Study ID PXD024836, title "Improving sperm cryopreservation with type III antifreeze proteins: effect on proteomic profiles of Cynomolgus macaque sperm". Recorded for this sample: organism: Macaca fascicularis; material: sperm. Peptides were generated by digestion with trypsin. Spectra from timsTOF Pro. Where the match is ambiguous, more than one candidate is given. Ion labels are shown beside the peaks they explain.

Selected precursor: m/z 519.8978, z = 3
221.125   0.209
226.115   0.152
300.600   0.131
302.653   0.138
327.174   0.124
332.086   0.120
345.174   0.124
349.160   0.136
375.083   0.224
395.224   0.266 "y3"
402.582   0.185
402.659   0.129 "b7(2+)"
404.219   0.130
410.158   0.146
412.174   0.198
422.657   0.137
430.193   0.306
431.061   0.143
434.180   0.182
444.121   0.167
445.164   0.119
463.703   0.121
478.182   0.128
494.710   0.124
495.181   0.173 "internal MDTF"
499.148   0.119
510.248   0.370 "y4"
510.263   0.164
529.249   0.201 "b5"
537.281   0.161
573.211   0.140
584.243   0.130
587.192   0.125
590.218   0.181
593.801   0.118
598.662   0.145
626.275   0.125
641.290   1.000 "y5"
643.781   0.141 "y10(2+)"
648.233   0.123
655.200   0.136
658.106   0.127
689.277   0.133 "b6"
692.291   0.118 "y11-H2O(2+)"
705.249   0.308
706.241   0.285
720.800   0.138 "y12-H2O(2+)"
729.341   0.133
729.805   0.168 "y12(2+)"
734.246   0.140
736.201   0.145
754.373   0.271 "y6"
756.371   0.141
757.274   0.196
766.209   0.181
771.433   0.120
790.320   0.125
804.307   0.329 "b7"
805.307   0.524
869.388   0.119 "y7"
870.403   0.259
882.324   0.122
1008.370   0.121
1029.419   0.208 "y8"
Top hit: VGDKEC(cam)DIMDTFK, probability 0.99
Formula: C65H104N16O24S2
Precursor mass error: -8.7 ppm
Matched intensity: 32%
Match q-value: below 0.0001
Observed mass: 1556.672 Da
Order taken from the database: G2-D3, K4-E5, T11-K13